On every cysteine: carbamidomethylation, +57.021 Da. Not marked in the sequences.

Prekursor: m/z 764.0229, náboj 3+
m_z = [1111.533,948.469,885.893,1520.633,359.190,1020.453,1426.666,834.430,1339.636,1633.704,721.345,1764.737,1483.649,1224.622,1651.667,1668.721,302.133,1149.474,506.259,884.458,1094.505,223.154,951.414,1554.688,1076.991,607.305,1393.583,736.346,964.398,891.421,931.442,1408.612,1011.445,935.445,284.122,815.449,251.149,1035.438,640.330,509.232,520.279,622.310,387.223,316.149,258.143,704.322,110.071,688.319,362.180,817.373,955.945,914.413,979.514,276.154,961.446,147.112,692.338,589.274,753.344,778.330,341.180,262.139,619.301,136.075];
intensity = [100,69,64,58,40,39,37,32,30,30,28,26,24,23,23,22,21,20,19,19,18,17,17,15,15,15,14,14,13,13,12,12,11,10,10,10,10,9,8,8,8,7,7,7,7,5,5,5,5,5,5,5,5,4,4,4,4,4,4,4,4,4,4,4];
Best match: HIEEINAGETERFEDMLEK
Confidence: 99%
Formula: C97H152N26O36S
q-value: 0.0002
From protein: RNA helicase (PPAR00522_LOCUS22734, A0A7S0YU80)
Protein positions: 423-441
Peak assignments:
  885.893 b15++
  1020.453 y17++
  1426.666 y11
  1483.649 y12
  1668.721 y14
  1094.505 b10
  223.154 a2
  951.414 b16++
  1554.688 y13
  1076.991 y18++
  736.346 b6
  891.421 y15++
  1408.612 y11-H2O
  1011.445 y17-H2O++
  251.149 b2
  509.232 b4
  520.279 y4
  622.310 b5
  258.143 y2-H2O
  110.071 Imm-H
  362.180 b3-H2O
  955.945 y16++
  276.154 y2
  147.112 y1
Apparently also in the isolation window: VSDLYNLNTFPDK (2+, m/z 763.38): y2 262.139, b3 302.133, y3 359.190, y4 506.259, y5 607.305, y6 721.345, y7 834.430, y8 948.469, y9 1111.533, y10 1224.622, y11 1339.636

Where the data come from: The sample was obtained from Polytomella sp. SAG 198.80. Recorded for this sample: strain: SAG 198.80; material: cells; medium: HAP medium with acetate (1 gC/L); time: exponential growth phase. Cleaved with trypsin. Data acquired on Q Exactive HF.